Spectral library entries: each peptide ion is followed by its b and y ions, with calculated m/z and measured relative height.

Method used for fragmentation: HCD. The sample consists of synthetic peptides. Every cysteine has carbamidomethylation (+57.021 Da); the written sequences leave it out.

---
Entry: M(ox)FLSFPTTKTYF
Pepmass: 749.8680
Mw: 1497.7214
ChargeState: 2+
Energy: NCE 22
peak_mz: [166.086, 295.111, 329.150, 408.195, 495.227, 585.797, 642.296, 659.340, 667.328, 857.440, 1004.509, 1091.541, 1170.586, 1204.625, 1333.650]
abundance: [36, 36, 18, 62, 18, 29, 14, 8, 46, 100, 27, 55, 40, 15, 10]
assignment: ["y1", "b2", "y2", "b3", "b4", "b10 2+", "b5", "y5", "b11 2+", "y7", "y8", "y9", "b10", "y10", "b11"]

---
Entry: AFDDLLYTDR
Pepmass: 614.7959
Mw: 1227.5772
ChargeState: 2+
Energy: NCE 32
peak_mz: [175.119, 219.113, 290.146, 334.140, 391.194, 449.167, 554.257, 562.251, 579.277, 667.341, 675.335, 780.425, 895.452, 1010.479, 1157.547]
abundance: [17, 29, 5, 10, 20, 16, 74, 8, 1, 76, 2, 33, 35, 100, 4]
assignment: ["y1", "b2", "y2", "b3", "y3", "b4", "y4", "b5", "y9 2+", "y5", "b6", "y6", "y7", "y8", "y9"]

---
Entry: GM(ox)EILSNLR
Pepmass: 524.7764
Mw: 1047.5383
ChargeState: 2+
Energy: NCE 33
peak_mz: [175.119, 205.064, 288.203, 334.107, 402.246, 447.191, 489.278, 496.266, 602.362, 715.446, 844.489]
abundance: [37, 44, 5, 46, 10, 10, 64, 6, 100, 45, 100]
assignment: ["y1", "b2", "y2", "b3", "y3", "b4", "y4", "y8 2+", "y5", "y6", "y7"]

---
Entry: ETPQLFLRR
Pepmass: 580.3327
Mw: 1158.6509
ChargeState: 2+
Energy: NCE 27
peak_mz: [175.119, 231.098, 465.288, 515.811, 569.293, 591.373, 704.457, 716.361, 929.568, 985.547]
abundance: [29, 9, 100, 83, 4, 9, 3, 3, 14, 23]
assignment: ["y1", "b2", "y7 2+", "y8 2+", "b5", "y4", "y5", "b6", "y7", "b8"]

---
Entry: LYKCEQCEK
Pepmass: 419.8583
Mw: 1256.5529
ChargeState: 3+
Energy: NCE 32
peak_mz: [147.113, 436.186, 491.210, 491.710, 564.245, 572.742, 693.287, 853.318]
abundance: [79, 15, 47, 20, 21, 34, 12, 100]
assignment: ["y1", "y3", "y7 2+", "b7 2+", "y4", "y8 2+", "y5", "y6"]

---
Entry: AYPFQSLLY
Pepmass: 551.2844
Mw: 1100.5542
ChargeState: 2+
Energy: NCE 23
peak_mz: [182.081, 235.108, 295.165, 495.281, 607.287, 623.340, 694.320, 807.404, 867.461, 920.488]
abundance: [100, 12, 39, 7, 11, 6, 4, 38, 27, 42]
assignment: ["y1", "b2", "y2", "y4", "b5", "y5", "b6", "b7", "y7", "b8"]

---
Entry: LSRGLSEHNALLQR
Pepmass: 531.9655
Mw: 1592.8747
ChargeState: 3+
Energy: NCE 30
peak_mz: [175.119, 303.178, 357.224, 416.262, 426.246, 440.735, 497.757, 527.330, 529.346, 533.275, 589.817, 600.383, 614.362, 697.387, 710.389, 714.426, 743.405, 851.485, 880.464]
abundance: [19, 9, 4, 33, 34, 76, 100, 5, 52, 60, 26, 79, 10, 13, 5, 96, 95, 5, 5]
assignment: ["y1", "y2", "b3", "y3", "y7 2+", "b8 2+", "b9 2+", "b5", "y4", "b10 2+", "b11 2+", "y5", "b6", "y12 2+", "b13 2+", "y6", "b7", "y7", "b8"]

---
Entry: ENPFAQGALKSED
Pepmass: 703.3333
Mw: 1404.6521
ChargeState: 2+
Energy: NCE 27
peak_mz: [134.045, 244.093, 263.087, 341.146, 350.119, 478.214, 488.214, 559.251, 572.293, 581.791, 591.298, 636.815, 638.812, 662.336, 687.310, 719.357, 744.331, 815.368, 847.416, 918.453, 928.452, 1056.547, 1065.521, 1143.579, 1162.574]
abundance: [2, 18, 2, 3, 7, 14, 4, 6, 4, 100, 9, 2, 3, 4, 3, 24, 1, 3, 11, 20, 3, 1, 5, 1, 19]
assignment: ["y1", "b2", "y2", "b3", "y3", "y4", "b4", "b5", "b11 2+", "y11 2+", "y5", "b12 2+", "y12 2+", "y6", "b6", "y7", "b7", "b8", "y8", "y9", "b9", "b10", "y10", "b11", "y11"]